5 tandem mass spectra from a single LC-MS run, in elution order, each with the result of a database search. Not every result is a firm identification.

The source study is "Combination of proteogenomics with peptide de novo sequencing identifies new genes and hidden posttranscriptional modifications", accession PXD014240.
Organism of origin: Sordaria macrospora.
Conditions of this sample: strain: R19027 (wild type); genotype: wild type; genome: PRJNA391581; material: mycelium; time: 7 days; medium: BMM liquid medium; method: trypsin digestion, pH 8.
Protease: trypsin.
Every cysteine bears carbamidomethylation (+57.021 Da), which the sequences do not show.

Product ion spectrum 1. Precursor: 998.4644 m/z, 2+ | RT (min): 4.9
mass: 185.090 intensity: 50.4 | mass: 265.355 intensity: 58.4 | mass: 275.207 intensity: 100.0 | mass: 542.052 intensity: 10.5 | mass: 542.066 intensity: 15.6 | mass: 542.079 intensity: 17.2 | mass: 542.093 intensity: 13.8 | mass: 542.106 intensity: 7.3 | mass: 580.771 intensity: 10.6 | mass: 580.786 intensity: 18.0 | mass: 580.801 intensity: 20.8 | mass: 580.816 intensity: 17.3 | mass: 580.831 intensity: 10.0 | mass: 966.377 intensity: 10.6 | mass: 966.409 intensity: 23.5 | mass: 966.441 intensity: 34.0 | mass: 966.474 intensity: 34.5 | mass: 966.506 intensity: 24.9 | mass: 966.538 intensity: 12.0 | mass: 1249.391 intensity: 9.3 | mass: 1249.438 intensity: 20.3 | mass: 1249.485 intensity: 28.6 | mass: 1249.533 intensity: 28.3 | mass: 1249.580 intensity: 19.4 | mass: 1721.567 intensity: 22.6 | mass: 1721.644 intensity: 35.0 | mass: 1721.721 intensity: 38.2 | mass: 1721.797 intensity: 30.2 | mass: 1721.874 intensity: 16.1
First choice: TTQAAAAEDKM[+15.9949]DIDEDKK [60%]
Peak labels:
m/z 275.207: y2+
m/z 1249.533: b12+
m/z 1721.721: b16+
m/z 185.090: b2-H2O+

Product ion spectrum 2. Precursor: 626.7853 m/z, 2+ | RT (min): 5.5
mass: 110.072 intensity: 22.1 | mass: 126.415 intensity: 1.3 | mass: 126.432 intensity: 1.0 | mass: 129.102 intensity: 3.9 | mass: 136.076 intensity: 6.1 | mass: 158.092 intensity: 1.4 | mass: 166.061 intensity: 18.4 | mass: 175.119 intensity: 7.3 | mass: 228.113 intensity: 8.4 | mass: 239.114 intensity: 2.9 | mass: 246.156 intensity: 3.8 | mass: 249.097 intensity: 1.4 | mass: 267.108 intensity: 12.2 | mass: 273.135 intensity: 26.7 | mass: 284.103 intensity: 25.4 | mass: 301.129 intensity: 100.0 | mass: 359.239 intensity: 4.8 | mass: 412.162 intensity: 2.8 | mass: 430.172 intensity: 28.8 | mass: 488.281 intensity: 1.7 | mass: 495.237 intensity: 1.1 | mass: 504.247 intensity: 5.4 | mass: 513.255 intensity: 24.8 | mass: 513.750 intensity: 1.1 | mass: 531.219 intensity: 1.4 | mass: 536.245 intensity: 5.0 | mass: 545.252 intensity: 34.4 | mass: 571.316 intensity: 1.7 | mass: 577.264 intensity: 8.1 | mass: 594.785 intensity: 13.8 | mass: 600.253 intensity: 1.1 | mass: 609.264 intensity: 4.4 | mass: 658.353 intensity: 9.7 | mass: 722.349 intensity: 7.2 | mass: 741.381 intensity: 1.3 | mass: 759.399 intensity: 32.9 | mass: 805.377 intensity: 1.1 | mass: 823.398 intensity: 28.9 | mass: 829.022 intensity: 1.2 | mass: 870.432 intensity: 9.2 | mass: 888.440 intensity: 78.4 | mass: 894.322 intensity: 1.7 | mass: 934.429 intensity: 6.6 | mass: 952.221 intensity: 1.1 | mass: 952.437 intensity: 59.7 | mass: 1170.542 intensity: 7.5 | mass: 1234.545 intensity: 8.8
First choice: YHETSM[+15.9949]ELAR [99%]
Mods: oxidation on M6
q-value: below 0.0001
Peak labels:
m/z 175.119: y1+
m/z 246.156: y2+
m/z 359.239: y3+
m/z 488.281: y4+
m/z 722.349: y6+
m/z 823.398: y7+
m/z 952.437: y8+
m/z 545.252: y9++
m/z 301.129: b2+
m/z 430.172: b3+
m/z 531.219: b4+
m/z 894.322: b7+
m/z 158.092: y1-NH3+
m/z 571.316: y5-CH4SO+
m/z 658.353: y6-CH4SO+
m/z 759.399: y7-CH4SO+
m/z 888.440: y8-CH4SO+
m/z 934.429: y8-H2O+
m/z 513.255: y9-CH4SO++
m/z 536.245: y9-H2O++
m/z 412.162: b3-H2O+
m/z 273.135: a2+
m/z 594.785: prec-CH4SO++
m/z 239.114: internal-HE-CO
m/z 249.097: internal-HE-H2O
m/z 267.108: internal-HE
m/z 110.072: immonium H
m/z 136.076: immonium Y

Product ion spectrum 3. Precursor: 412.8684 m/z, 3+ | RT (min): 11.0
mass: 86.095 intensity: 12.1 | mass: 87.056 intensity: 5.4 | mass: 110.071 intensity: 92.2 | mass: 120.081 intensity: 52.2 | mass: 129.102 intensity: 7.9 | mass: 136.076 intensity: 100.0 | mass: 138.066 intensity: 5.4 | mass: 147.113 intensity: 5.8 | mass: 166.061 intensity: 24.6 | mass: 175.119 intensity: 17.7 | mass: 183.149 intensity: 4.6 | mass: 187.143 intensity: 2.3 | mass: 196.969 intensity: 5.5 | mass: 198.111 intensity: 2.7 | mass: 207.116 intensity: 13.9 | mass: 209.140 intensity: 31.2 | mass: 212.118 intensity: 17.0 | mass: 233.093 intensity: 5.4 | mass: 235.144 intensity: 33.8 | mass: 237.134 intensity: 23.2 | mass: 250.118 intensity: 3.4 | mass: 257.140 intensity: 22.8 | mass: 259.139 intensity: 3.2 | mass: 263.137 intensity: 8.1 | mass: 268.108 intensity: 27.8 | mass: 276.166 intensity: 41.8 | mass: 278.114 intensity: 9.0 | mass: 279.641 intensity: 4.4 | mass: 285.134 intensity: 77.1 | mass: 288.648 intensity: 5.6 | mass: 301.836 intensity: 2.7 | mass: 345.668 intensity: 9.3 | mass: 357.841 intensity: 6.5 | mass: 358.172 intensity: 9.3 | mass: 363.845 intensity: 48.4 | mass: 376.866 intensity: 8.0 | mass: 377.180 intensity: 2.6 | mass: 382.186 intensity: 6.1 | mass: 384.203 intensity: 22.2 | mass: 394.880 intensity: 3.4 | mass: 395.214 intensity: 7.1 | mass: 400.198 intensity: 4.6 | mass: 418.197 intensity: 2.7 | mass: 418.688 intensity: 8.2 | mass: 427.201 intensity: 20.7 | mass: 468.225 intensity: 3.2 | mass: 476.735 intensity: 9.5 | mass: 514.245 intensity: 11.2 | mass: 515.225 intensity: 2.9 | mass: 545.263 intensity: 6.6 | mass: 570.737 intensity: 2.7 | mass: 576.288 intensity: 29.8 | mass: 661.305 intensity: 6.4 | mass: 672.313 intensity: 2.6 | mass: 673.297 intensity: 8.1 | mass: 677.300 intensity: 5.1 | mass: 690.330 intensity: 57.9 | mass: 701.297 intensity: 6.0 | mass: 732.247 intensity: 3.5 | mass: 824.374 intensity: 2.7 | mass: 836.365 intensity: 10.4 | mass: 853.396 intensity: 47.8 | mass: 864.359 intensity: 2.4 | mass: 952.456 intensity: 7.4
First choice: FHVYNYHTR [99%]
Mods: none
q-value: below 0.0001
Peak labels:
m/z 175.119: y1+
m/z 276.166: y2+
m/z 207.116: y3++
m/z 576.288: y4+
m/z 288.648: y4++
m/z 690.330: y5+
m/z 345.668: y5++
m/z 853.396: y6+
m/z 427.201: y6++
m/z 952.456: y7+
m/z 476.735: y7++
m/z 545.263: y8++
m/z 363.845: y8+++
m/z 285.134: b2+
m/z 384.203: b3+
m/z 661.305: b5+
m/z 824.374: b6+
m/z 259.139: y2-NH3+
m/z 395.214: y3-H2O+
m/z 198.111: y3-H2O++
m/z 279.641: y4-H2O++
m/z 673.297: y5-NH3+
m/z 836.365: y6-NH3+
m/z 418.197: y6-H2O++
m/z 418.688: y6-NH3++
m/z 468.225: y7-NH3++
m/z 257.140: a2+
m/z 209.140: internal-HV-CO
m/z 235.144: internal-VY-CO
m/z 237.134: internal-HV
m/z 250.118: internal-YN-CO
m/z 263.137: internal-VY
m/z 278.114: internal-YN
m/z 377.180: internal-VYN
m/z 400.198: internal-HVY
m/z 87.056: immonium N
m/z 110.071: immonium H
m/z 120.081: immonium F
m/z 136.076: immonium Y

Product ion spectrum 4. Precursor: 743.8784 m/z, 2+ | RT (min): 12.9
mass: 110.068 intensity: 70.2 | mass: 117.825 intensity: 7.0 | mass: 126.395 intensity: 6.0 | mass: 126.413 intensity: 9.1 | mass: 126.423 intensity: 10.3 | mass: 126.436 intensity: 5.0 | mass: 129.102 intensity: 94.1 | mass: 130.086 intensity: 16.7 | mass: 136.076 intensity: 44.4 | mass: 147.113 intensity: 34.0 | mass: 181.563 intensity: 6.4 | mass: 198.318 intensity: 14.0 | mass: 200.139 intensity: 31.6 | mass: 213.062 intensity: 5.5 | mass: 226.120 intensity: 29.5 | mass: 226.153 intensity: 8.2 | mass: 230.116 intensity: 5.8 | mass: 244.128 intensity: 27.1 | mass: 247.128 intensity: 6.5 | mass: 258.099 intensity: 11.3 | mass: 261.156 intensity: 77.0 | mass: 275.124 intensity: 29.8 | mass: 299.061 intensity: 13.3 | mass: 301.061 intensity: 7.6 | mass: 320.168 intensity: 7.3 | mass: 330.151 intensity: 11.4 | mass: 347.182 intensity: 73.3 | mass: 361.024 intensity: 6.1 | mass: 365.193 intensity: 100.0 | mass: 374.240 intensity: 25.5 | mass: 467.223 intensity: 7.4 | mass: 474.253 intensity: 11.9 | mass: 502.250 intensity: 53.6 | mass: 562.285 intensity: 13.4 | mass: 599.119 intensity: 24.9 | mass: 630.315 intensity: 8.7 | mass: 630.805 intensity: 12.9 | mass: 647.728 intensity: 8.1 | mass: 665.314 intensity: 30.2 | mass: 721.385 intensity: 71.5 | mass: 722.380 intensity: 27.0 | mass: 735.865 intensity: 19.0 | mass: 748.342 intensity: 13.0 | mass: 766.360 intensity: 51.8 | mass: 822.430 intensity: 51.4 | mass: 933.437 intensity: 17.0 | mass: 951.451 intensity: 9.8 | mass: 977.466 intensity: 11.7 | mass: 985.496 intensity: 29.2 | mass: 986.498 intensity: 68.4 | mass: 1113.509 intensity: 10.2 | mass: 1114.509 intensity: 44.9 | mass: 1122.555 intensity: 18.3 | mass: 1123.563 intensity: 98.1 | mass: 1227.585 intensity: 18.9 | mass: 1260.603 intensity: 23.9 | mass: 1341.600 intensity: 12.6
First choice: NIHHYTPSYLNK [99%]
Mods: none
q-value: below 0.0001
Peak labels:
m/z 147.113: y1+
m/z 261.156: y2+
m/z 374.240: y3+
m/z 721.385: y6+
m/z 822.430: y7+
m/z 985.496: y8+
m/z 1122.555: y9+
m/z 630.315: y10++
m/z 365.193: b3+
m/z 502.250: b4+
m/z 665.314: b5+
m/z 766.360: b6+
m/z 1113.509: b9+
m/z 129.102: y1-H2O+
m/z 130.086: y1-NH3+
m/z 244.128: y2-NH3+
m/z 347.182: b3-H2O+
m/z 748.342: b6-H2O+
m/z 200.139: a2+
m/z 474.253: a4+
m/z 247.128: internal-HH-CO
m/z 275.124: internal-HH
m/z 110.068: immonium H
m/z 136.076: immonium Y

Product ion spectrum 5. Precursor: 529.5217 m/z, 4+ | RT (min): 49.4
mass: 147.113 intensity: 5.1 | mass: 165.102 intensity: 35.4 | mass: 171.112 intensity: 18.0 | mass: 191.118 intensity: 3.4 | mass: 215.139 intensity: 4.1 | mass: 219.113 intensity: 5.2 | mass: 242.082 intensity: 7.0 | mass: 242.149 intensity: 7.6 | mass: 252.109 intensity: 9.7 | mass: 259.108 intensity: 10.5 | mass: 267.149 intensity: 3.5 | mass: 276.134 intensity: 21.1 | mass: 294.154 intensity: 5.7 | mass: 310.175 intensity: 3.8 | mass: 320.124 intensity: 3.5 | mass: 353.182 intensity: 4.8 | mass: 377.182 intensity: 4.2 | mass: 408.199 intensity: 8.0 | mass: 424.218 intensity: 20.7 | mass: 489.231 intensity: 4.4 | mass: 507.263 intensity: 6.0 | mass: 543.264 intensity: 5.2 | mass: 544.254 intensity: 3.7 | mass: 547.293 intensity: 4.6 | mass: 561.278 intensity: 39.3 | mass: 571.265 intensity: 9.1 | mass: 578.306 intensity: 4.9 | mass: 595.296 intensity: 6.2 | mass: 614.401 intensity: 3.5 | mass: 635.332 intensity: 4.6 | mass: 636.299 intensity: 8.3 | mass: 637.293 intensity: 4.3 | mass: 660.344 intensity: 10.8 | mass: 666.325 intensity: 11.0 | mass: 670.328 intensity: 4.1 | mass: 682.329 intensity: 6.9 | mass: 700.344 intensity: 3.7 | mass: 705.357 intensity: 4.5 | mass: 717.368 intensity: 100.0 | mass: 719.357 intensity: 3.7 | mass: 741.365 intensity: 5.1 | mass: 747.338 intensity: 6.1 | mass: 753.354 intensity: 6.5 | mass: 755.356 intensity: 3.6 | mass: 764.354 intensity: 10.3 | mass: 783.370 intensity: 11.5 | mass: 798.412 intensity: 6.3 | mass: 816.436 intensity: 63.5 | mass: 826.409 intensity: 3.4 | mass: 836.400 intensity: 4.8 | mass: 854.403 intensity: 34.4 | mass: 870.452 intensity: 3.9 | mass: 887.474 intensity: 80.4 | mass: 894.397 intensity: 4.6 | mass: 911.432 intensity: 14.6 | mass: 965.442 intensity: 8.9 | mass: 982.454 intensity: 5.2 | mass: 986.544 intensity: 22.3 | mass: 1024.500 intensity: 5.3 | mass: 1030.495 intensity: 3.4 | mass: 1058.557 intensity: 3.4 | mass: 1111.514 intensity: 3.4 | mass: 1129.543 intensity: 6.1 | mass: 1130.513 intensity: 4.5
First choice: FQTSKGDFFAVAVGVHNYK [99%]
Mods: none
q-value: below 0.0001
Peak labels:
m/z 147.113: y1+
m/z 310.175: y2+
m/z 424.218: y3+
m/z 561.278: y4+
m/z 660.344: y5+
m/z 717.368: y6+
m/z 816.436: y7+
m/z 887.474: y8+
m/z 986.544: y9+
m/z 276.134: b2+
m/z 377.182: b3+
m/z 764.354: b7+
m/z 911.432: b8+
m/z 1129.543: b10+
m/z 543.264: y4-H2O+
m/z 544.254: y4-NH3+
m/z 700.344: y6-NH3+
m/z 870.452: y8-NH3+
m/z 259.108: b2-NH3+
m/z 747.338: b7-NH3+
m/z 894.397: b8-NH3+
m/z 1111.514: b10-H2O+
m/z 719.357: b14-H2O++
m/z 171.112: internal-AV
m/z 191.118: internal-FA-CO
m/z 219.113: internal-FA
m/z 242.149: internal-AVA
m/z 252.109: internal-HN
m/z 294.154: internal-GVH
m/z 320.124: internal-GDF
m/z 408.199: internal-GVHN